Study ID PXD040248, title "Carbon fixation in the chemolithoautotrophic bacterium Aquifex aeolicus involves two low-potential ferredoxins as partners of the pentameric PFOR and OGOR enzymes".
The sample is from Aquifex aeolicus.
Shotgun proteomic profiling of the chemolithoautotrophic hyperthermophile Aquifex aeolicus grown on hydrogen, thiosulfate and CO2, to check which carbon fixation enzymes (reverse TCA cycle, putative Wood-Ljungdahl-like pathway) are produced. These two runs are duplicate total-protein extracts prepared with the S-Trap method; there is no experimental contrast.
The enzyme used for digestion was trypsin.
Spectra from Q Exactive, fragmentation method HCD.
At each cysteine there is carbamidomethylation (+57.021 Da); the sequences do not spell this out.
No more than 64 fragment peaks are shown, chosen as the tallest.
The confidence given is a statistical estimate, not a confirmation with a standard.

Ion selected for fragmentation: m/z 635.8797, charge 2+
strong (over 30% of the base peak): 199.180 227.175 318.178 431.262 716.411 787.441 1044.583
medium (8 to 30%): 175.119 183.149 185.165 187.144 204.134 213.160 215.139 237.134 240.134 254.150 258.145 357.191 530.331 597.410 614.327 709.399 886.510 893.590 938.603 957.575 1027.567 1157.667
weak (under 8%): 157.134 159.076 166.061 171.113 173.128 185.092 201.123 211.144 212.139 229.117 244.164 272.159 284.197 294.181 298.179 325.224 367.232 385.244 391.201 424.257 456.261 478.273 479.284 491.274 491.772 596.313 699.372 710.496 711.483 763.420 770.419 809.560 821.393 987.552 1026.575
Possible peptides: {"LLGTVAWVINGK": "99%"}
Modifications: none; Chemical formula: C60H99N15O15; Monoisotopic mass: 1269.7445 Da; Share of listed intensity explained: 71%; Backbone bonds with an ion: 10 of 11; Protein: Glycerol kinase (glpK, O66746); Neutral mass: 1269.745 Da
Peak annotations:
  199.180 a2
  1044.583 y10
  787.441 y7
  227.175 b2
  716.411 y6
  431.262 y4
  318.178 y3
  530.331 y5
  886.510 y8
  185.165 internal VI-CO
  204.134 y2
  357.191 internal VAW
  213.160 internal VI
  1027.567 y10-NH3
  1157.667 y11
  240.134 internal GTV-H2O
  254.150 internal LGT-H2O
  258.145 internal GTV
  272.159 internal LGT
  385.244 b4
  770.419 y7-NH3
  284.197 b3
  367.232 b4-H2O
  159.076 internal GT
  201.123 internal TV
  1026.575 y10-H2O
  987.552 y9
  173.128 internal TV-CO
  171.113 internal LG
  456.261 internal VAWV